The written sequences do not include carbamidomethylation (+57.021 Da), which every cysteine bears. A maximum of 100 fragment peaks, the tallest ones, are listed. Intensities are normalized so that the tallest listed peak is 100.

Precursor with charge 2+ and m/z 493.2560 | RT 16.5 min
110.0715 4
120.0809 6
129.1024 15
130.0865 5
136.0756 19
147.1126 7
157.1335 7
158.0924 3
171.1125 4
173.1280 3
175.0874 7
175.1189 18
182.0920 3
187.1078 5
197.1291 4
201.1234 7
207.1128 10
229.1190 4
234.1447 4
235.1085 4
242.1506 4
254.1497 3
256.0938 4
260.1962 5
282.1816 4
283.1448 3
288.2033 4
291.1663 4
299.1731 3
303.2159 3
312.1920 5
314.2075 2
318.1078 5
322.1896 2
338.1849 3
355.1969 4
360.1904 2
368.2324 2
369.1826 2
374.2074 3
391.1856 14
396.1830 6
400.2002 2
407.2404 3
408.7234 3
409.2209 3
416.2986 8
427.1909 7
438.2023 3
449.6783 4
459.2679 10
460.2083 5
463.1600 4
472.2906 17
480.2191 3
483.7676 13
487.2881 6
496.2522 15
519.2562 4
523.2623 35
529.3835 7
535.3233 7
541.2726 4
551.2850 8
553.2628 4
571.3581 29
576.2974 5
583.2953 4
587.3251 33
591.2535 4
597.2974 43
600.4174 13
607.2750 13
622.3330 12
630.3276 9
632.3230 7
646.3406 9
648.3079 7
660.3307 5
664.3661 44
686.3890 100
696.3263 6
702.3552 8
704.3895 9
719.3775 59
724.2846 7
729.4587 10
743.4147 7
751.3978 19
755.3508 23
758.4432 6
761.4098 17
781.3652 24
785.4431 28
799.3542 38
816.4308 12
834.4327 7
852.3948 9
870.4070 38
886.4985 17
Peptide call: YASLLM(+15.99)SGK 0.90
Mods: oxidation on M6 | Chemical formula: C43H72N10O14S | Calculated mass: 984.4950 Da | Bond coverage: 6 of 8 | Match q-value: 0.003 | Stretches of unproven order: Y1-A2, S7-G8
Fragment assignments: 129.1024 is y1-H2O | 130.0865 is y1-NH3 | 136.0756 is imm(Y) | 147.1126 is y1 | 187.1078 is y2-NH3 | 207.1128 is a2 | 235.1085 is b2 | 291.1663 is y3 | 438.2023 is y4 | 487.2881 is y5-CH4SO | 551.2850 is y5 | 664.3661 is y6 | 751.3978 is y7 | 758.4432 is y8-CH4SO

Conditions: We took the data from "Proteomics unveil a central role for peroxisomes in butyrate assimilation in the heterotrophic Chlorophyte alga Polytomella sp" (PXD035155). The material is from Polytomella sp. SAG 198.80. Conditions of this sample: strain: SAG 198.80; material: cells; medium: HAP medium with acetate (1 gC/L); time: exponential growth phase. Proteins were subjected to digestion with trypsin. Mass spectrometer: Q Exactive HF.